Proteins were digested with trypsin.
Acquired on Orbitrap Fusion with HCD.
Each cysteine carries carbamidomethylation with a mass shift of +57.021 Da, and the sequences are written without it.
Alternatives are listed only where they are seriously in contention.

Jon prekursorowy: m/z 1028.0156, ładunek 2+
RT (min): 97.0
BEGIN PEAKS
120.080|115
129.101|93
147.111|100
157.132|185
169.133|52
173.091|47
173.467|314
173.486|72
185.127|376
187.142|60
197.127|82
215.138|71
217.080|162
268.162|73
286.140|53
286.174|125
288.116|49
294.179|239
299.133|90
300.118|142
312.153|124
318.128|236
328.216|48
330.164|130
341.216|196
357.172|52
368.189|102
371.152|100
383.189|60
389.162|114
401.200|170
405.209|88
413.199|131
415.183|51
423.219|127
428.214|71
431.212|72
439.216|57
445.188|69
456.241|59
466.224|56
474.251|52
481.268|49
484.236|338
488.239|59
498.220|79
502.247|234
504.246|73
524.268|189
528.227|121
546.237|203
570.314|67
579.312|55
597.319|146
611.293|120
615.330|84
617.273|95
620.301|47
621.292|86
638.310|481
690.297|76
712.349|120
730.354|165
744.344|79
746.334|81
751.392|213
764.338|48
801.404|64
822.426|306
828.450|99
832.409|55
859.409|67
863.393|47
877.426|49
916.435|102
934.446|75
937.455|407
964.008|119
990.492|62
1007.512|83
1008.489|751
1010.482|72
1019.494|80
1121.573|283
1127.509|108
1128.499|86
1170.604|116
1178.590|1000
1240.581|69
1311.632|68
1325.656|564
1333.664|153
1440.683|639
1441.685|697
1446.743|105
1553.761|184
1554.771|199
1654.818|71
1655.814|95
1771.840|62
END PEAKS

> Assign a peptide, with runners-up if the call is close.
LATDTLDFGLADAINTEFK
How sure: 0.99

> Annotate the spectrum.
y11 at 1178.59, y9 at 1008.49, y13+i at 1441.69, y13 at 1440.68, y12 at 1325.66, y5 at 638.31, y8 at 937.46, b2 at 185.13, b5-H2O at 484.24, y7 at 822.43, y10 at 1121.57, y2 at 294.18, int TDT at 318.13, b5 at 502.25, y6 at 751.39, y14+i at 1554.77, y4 at 524.27, a2 at 157.13, y14 at 1553.76, b4 at 401.20, b7 at 730.35, int TD at 217.08, b6-H2O at 597.32, int TDT-H2O at 300.12, int DTL at 330.16, y3 at 423.22, b3 at 286.17, int DTL-H2O at 312.15, b7-H2O at 712.35, imm. F at 120.08, int ATDT at 389.16, b9-H2O at 916.44, y1 at 147.11, y15+i at 1655.81, y1-H2O at 129.10, y3-H2O at 405.21, b6 at 615.33, int TL-H2O at 197.13, precursor-NH3^2 at 1019.49, b9 at 934.45, b3-H2O at 268.16, int TDTL at 431.21, int TL at 215.14, y15 at 1654.82, int DTLD at 445.19, b8-H2O at 859.41, b4-H2O at 383.19, int TL-CO at 187.14, int GLAD at 357.17, a5 at 474.25, int ATD at 288.12, b8 at 877.43, y5-H2O at 620.30, int AT at 173.09

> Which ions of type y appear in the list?
y1, y2, y3, y4, y5, y6, y7, y8, y9, y10, y11, y12, y13, y14 and y15.

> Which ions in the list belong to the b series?
b2, b3, b4, b5, b6, b7, b8 and b9.

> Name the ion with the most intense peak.
You are looking at y11 at m/z 1178.590, which corresponds to the last 11 residues (GLADAINTEFK), charge 1+.